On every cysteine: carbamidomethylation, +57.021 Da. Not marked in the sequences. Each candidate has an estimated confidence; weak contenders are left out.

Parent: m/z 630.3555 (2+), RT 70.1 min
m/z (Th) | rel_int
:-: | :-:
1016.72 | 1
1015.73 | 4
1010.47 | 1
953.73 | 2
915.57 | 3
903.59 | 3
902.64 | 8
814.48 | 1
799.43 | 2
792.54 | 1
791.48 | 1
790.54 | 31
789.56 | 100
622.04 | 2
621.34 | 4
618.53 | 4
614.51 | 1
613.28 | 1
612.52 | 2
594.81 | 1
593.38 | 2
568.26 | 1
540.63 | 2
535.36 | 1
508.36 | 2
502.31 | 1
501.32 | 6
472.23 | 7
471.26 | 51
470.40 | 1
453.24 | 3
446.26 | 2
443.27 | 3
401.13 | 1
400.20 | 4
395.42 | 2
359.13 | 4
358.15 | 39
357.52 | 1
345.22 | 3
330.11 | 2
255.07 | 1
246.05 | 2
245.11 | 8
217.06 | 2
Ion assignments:
y3 345.22
y5 593.38
y7 789.56
y7(2+) 395.42
y8 902.64
y9 1015.73
b2 245.11
b3 358.15
b4 471.26
b7 814.48
b8 915.57
b4-H2O 453.24
a4 443.27
parent-H2O(2+) 621.34
b3 M+1 359.13
b4 M+1 472.23
y7 M+1 790.54
y8 M+1 903.59
y9 M+1 1016.72
Assignment: DELLPVFTGIR (firm, 99%)
Modified residues: none | Chemical formula: C58H94N14O17 | Monoisotopic mass: 1258.6921 Da | Explained intensity: 86% | Observed mass: 1258.696 Da

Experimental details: Origin (species): Cutibacterium granulosum DSM 20700. The digest was prepared with trypsin. Spectra were recorded on Orbitrap Fusion Lumos using CID fragmentation. MS2 resolution: low (0.5 m/z tolerance).